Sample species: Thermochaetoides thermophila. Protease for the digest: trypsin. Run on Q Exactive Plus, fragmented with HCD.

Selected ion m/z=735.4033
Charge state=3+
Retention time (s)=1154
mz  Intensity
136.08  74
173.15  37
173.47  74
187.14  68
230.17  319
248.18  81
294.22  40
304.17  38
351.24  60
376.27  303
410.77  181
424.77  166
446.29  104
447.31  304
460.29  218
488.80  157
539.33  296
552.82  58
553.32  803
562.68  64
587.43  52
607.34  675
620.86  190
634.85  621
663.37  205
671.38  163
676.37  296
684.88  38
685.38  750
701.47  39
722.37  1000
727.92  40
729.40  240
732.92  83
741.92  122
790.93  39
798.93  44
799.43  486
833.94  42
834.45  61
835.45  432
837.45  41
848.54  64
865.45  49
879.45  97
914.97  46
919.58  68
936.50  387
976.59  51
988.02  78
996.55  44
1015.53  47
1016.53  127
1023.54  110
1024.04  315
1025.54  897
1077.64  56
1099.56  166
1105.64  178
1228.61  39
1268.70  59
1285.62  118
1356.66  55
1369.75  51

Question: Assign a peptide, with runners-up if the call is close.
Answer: [TMT6plex]-K[TMT6plex]NFAGQ[Deamidated]YTIDC[Carbamidomethyl]AK[TMT6plex] [0.99]

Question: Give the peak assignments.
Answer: {"y1": 376.27, "y2": 447.31, "y3": 607.34, "y3(2+)": 304.17, "y4": 722.37, "y5": 835.45, "y6": 936.50, "y7": 1099.56, "y8": 1228.61, "y9": 1285.62, "y10": 1356.66, "b1": 587.43, "b1(2+)": 294.22, "b2": 701.47, "b2(2+)": 351.24, "b3": 848.54, "b3(2+)": 424.77, "b4": 919.58, "b4(2+)": 460.29, "b5": 976.59, "b5(2+)": 488.80, "b6": 1105.64, "b6(2+)": 553.32, "b7": 1268.70, "b7(2+)": 634.85, "b8": 1369.75, "b8(2+)": 685.38, "b9(2+)": 741.92, "b10(2+)": 799.43, "b11(2+)": 879.45, "b12(2+)": 914.97, "b8-18(2+)": 676.37, "b9-18(2+)": 732.92, "b10-17(2+)": 790.93, "a6": 1077.64, "parent-18(3+)": 729.40, "Imm-Y": 136.08, "cleaved tag": 230.17}